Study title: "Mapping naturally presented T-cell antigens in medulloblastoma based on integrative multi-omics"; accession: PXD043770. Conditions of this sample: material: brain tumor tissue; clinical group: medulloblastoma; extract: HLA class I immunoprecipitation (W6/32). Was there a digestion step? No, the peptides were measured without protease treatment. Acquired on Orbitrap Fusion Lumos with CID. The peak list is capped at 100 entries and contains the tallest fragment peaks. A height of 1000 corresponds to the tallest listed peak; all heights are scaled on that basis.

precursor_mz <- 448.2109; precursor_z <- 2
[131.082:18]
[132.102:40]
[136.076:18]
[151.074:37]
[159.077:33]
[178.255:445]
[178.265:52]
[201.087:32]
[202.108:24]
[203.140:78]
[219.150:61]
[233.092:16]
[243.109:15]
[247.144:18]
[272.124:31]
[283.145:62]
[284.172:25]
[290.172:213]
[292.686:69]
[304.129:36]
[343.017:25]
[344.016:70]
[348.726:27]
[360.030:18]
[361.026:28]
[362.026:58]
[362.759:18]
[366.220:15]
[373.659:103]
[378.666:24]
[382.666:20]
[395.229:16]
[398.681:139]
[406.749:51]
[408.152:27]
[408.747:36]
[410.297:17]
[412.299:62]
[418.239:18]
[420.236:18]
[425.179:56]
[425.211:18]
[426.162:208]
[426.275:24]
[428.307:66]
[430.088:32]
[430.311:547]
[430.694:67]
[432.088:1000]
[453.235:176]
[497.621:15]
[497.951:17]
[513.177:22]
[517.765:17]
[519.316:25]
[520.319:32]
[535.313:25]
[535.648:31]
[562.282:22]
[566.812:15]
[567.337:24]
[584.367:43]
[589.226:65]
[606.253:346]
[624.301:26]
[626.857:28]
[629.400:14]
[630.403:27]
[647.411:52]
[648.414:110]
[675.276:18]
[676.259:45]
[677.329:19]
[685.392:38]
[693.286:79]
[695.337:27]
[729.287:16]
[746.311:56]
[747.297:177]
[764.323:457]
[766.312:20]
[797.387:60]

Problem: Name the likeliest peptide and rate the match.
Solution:
  AEAGNYSAL (firm, 99%)

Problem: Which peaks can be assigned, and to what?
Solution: 132.102: y1; 203.140: y2; 290.172: y3; 453.235: y4; 624.301: y6; 695.337: y7; 201.087: b2; 272.124: b3; 606.253: b6; 693.286: b7; 764.323: b8; 677.329: y7-H2O; 425.179: b5-H2O; 426.162: b5-NH3; 589.226: b6-NH3; 675.276: b7-H2O; 676.259: b7-NH3; 746.311: b8-H2O; 747.297: b8-NH3; 243.109: internal AGN; 136.076: imm. Y

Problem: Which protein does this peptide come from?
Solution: BarH-like 1 homeobox protein (BARHL1, Q9BZE3), residues 245 to 253 (not unique: other genes encoding it, 1).

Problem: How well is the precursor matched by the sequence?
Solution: The m/z calculates to 448.2114, so the error is -1.2 ppm.

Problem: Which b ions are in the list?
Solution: b2, b3, b6, b7 and b8.

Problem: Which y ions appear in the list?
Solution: y1, y2, y3, y4, y6 and y7.